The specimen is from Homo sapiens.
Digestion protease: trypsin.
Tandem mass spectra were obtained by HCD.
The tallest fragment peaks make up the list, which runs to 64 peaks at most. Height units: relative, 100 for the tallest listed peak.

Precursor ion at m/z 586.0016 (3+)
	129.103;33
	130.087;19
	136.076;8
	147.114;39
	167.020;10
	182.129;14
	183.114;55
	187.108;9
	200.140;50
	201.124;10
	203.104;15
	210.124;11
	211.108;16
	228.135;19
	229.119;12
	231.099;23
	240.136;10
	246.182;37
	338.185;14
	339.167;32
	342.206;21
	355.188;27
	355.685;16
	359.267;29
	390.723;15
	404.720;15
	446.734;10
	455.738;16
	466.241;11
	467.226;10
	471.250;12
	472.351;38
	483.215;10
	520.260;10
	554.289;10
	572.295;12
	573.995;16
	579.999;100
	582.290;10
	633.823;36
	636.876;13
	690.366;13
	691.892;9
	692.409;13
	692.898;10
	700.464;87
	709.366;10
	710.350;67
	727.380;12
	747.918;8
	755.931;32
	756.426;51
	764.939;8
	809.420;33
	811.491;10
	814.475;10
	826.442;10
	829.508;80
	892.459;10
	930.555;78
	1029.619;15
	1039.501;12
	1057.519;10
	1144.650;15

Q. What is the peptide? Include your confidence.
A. QVQQKDVTEIDILVK
Probability correct: 0.99
Alternative assignments: none in contention

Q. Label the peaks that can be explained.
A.
129.103: y1-H2O
130.087: y1-NH3
147.114: y1
183.114: internal-VT-H2O
200.140: a2
201.124: internal-VT
203.104: internal-TE-CO
210.124: b2-H2O
211.108: b2-NH3
228.135: b2
229.119: internal-ID
231.099: internal-TE
246.182: y2
338.185: b3-H2O
339.167: b3-NH3
342.206: internal-IDI
355.188: b6-H2O++
359.267: y3
404.720: b7-H2O++
455.738: b8-NH3++
466.241: b4-H2O
467.226: b4-NH3
471.250: internal-EIDI
472.351: y4
520.260: b9-NH3++
579.999: precursor-H2O+++
633.823: b11-H2O++
636.876: y11++
690.366: b12-H2O++
700.464: y6
709.366: b6-H2O
710.350: b6-NH3
727.380: b6
755.931: y13-H2O++
756.426: y13-NH3++
764.939: y13++
809.420: b7-NH3
811.491: y7-H2O
814.475: y14++
826.442: b7
829.508: y7
930.555: y8
1029.619: y9
1039.501: b9-NH3
1144.650: y10

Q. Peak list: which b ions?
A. b2, b6 and b7.

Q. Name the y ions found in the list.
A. y1, y2, y3, y4, y6, y7, y8, y9, y10, y11, y13 and y14.

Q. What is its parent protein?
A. Glycoprotein integral membrane protein 1 (GINM1, Q9NU53), residues 143 to 157.

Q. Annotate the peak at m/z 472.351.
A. The ion y4 gives the peak at m/z 472.351; it corresponds to the last 4 residues (ILVK), charge 1+.